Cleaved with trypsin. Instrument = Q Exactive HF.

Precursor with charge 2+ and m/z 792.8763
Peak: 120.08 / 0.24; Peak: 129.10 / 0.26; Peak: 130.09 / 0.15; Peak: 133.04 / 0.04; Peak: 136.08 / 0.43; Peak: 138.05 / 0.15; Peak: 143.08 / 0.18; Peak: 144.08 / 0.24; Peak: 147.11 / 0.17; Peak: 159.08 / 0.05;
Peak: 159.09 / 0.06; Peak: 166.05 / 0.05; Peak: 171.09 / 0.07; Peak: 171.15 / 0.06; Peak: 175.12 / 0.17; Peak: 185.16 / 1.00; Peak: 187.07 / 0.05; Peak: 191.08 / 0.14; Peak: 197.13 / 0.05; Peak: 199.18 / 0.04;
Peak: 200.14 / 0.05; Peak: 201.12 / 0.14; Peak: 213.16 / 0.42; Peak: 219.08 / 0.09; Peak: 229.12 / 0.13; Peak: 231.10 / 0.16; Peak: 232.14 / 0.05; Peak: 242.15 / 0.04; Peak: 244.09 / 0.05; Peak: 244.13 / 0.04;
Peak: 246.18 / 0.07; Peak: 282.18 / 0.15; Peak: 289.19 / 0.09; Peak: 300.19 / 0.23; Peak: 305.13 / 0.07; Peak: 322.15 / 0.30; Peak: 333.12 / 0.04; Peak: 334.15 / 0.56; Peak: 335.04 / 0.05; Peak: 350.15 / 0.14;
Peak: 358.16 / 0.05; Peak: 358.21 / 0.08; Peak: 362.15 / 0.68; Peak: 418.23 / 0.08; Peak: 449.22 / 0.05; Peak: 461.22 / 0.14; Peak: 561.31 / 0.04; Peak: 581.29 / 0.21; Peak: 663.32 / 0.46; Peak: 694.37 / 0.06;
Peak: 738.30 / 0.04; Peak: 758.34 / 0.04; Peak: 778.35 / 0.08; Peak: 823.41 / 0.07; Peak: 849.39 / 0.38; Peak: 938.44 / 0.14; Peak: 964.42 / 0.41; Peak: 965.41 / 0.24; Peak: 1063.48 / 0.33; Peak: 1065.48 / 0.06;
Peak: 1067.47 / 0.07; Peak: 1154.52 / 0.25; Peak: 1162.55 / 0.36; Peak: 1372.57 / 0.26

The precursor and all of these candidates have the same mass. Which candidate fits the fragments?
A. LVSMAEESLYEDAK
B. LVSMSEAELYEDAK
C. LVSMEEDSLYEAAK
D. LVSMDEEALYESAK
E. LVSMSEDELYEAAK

Which one? E, LVSMSEDELYEAAK. Number of matched b and y ions: 5 for A, 7 for B, 9 for C, 5 for D and 12 for E.

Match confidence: 99%
Assigned peaks: 185.16 [a2] | 136.08 [immonium Y] | 213.16 [b2] | 129.10 [y1-H2O] | 1372.57 [y12] | 1154.52 [y10] | 300.19 [b3] | 581.29 [y5] | 147.11 [y1] | 282.18 [b3-H2O] | 130.09 [y1-NH3] | 201.12 [y2-NH3] | 461.22 [y8-NH3++] | 938.44 [y8] | 289.19 [y3] | 418.23 [y4] | 823.41 [y7] | 1067.47 [y9] | 694.37 [y6] | 358.16 [internal DEL] | 200.14 [y2-H2O]